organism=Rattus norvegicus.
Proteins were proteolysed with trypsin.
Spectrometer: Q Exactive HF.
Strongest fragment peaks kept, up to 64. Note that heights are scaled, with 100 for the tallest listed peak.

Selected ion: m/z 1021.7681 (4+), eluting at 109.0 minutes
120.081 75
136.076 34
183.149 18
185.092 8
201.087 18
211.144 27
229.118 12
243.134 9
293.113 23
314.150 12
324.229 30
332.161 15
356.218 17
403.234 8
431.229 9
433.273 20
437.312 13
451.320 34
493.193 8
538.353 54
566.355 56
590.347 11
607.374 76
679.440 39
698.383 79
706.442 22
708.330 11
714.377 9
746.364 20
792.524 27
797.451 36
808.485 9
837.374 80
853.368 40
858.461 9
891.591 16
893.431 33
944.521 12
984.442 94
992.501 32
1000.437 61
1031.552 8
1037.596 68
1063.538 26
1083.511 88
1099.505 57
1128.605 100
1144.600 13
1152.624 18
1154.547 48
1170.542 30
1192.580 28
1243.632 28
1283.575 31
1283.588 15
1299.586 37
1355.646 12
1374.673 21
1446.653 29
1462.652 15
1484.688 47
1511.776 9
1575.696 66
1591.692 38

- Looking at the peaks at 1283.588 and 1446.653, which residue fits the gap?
  With a residue mass of 163.063, tyrosine (Y) matches the gap of 163.065.

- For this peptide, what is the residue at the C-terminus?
  Lysine, symbol K.

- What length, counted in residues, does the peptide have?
  Residues: 29.

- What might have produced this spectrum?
    [+304.2071]-QC[+57.0215]DEFVAEYEPLLLEILVEVM[+15.9949]DPSFVC[+57.0215]SK[+304.2071] (prob. 0.99)

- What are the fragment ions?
  imm F = 120.081 | imm Y = 136.076 | PL-CO internal = 183.149 | PS internal = 185.092 | AE internal = 201.087 | PL internal = 211.144 | VE internal = 229.118 | LE internal = 243.134 | EY internal = 293.113 | PSF-H2O internal = 314.150 | PLL internal = 324.229 | PSF internal = 332.161 | LLE internal = 356.218 | PSFV internal = 431.229 | b1 = 433.273 | PLLL internal = 437.312 | y1 = 451.320 | AEYE internal = 493.193 | y2 = 538.353 | PLLLE internal = 566.355 | PLLLEI internal = 679.440 | y3 = 698.383 | b3 = 708.330 | y4 = 797.451 | b4 = 837.374 | y5 = 944.521 | b5 = 984.442 | y6 = 1031.552 | b6 = 1083.511 | y7 = 1128.605 | b7 = 1154.547 | y8 = 1243.632 | b8 = 1283.588 | b9 = 1446.653 | b10 = 1575.696

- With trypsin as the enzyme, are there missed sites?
  No missed sites.

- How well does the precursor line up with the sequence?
  Theoretical m/z 1021.7680; mass error +0.1 ppm.